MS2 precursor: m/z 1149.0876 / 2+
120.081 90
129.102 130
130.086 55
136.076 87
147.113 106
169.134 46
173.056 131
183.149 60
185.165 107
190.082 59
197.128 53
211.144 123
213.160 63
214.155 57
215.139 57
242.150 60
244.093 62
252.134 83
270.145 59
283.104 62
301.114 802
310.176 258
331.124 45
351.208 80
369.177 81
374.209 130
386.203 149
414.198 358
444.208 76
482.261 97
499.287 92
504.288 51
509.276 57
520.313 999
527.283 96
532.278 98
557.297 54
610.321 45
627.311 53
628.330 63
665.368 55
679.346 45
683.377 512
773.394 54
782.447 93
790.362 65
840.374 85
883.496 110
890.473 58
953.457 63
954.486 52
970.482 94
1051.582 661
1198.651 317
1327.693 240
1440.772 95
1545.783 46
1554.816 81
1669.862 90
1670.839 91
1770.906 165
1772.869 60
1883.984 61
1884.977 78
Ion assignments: -
Best candidate: unidentified

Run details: Recorded for this sample: organism: Metallosphaera javensis and Candidatus Micrarchaeota ARM-1; material: whole cells; treatment: co-culture with symbiont ARM-1. The proteins were cleaved with trypsin. Fragmentation was carried out by HCD, with Orbitrap Exploris 480 as the instrument.